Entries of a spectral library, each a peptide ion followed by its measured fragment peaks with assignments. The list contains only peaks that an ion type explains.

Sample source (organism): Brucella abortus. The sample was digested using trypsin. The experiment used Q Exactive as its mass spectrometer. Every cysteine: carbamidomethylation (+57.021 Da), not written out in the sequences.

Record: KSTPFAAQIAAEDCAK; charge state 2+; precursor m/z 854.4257
1391.667|100 (y13);1076.509|75 (y10);764.326|63 (y7);693.286|48 (y6);129.103|38 (y1-H2O);1147.533|36 (y11);877.406|34 (y8);378.183|27 (y3);493.210|26 (y4);696.336|25 (y13++);
1005.465|23 (y9);317.182|20 (b3);316.165|19 (int PFA);622.252|12 (y5);988.439|12 (y9-NH3);1579.741|11 (y15);1015.551|11 (b10);198.124|11 (b2-H2O);1294.615|11 (y12);944.511|9 (b9);
217.134|9 (int PF-CO);845.922|9 (parent-NH3++);245.129|9 (int PF);130.087|9 (y1-NH3);299.172|8 (b3-H2O);218.151|8 (y2);1561.736|8 (b15);831.443|8 (b8);185.128|6 (int IA);147.114|6 (y1)
Confidence in the match: 0.99